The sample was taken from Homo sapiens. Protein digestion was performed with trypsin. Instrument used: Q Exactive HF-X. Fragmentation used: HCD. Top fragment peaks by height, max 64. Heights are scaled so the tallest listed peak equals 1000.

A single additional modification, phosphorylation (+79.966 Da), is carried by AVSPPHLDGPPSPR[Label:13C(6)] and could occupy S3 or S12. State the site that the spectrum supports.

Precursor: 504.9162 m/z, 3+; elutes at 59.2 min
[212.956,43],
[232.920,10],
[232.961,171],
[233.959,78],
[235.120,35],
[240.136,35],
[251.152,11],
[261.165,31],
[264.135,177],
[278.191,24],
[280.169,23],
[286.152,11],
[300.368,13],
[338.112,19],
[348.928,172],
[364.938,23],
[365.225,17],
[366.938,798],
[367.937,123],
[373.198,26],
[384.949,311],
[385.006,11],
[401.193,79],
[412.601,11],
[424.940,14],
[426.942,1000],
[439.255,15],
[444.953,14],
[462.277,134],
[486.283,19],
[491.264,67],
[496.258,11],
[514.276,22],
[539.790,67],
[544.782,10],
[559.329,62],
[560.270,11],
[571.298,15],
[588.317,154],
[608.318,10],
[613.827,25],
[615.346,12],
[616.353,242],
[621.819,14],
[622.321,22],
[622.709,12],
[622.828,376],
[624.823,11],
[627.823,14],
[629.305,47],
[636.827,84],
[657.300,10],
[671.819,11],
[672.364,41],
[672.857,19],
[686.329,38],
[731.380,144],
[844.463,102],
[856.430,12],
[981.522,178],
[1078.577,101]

y11++ at 588.317, y6 at 616.353 and y9 at 981.522: consistent with S3, not with S12. With the modification at S3, the peptide reads AVS[Phospho]PPHLDGPPSPR[Label:13C(6)].

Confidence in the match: 0.99
Annotated peaks: y12-H3PO4++ (622.828), y6 (616.353), y9 (981.522), y11++ (588.317), y7 (731.380), y4 (462.277), y8 (844.463), y10 (1078.577), y9++ (491.264), y10++ (539.790), y5 (559.329), y13-H3PO4++ (672.364), b3-H3PO4 (240.136), y2-NH3 (261.165), y2 (278.191), y5++ (280.169), b3 (338.112), y3 (365.225), b6-H3PO4 (571.298), b9-H3PO4 (856.430), b6-H3PO4++ (286.152), y12++ (671.819)